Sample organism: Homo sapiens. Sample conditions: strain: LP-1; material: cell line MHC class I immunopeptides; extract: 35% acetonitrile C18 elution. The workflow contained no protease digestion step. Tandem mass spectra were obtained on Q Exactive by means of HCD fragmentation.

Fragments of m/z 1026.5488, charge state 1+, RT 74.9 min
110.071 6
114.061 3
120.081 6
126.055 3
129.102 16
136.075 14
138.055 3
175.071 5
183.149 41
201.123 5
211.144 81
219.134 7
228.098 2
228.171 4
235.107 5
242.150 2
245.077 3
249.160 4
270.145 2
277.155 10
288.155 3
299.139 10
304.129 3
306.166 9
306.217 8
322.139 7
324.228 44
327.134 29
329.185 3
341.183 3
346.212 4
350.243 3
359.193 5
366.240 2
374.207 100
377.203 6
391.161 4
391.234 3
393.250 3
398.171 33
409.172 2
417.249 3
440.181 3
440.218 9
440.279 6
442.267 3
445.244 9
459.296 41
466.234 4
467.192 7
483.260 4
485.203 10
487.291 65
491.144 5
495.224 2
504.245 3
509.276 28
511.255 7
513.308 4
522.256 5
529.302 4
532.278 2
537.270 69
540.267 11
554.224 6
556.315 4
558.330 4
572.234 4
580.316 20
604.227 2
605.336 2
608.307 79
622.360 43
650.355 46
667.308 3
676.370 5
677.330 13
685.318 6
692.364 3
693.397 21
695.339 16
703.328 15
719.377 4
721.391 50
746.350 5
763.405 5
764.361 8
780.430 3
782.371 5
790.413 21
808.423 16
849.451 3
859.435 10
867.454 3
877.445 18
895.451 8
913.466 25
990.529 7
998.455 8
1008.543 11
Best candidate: IPIYYASSL (confident, 99%)
Modifications: none | Calculated monoisotopic mass: 1025.5433 Da | Mass error: -1.8 ppm | Intensity explained: 73% | Bonds covered: 8 of 8 | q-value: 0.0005 | Source protein: Cleavage and polyadenylation specificity factor subunit 3 (CPSF3, Q9UKF6) | Taxon: Homo sapiens | Measured neutral mass: 1025.542 Da | Stretches of unproven order: none
Peaks accounted for: 374.207 is int. PIY; 211.144 is b2; 608.307 is int. PIYYA; 537.270 is int. PIYY; 487.291 is b4; 721.391 is b6; 650.355 is b5; 324.228 is b3; 622.360 is a5; 183.149 is a2; 459.296 is a4; 398.171 is int. YYA; 913.466 is y8; 790.413 is b7-H2O; 693.397 is a6; 877.445 is b8-H2O; 695.339 is int. PIYYAS; 808.423 is b7; 703.328 is y6; 136.075 is Imm-Y; 540.267 is y5; 1008.543 is precursor-H2O; 485.203 is int. YYAS; 306.166 is y3; 440.218 is int. IYY; 895.451 is b8; 219.134 is y2; 511.255 is int. IYYA; 322.139 is int. YAS; 377.203 is y4; 685.318 is y6-H2O; 359.193 is y4-H2O; 522.256 is y5-H2O; 201.123 is y2-H2O; 780.430 is a7; 304.129 is int. YAS-H2O; 288.155 is y3-H2O; 409.172 is int. YASS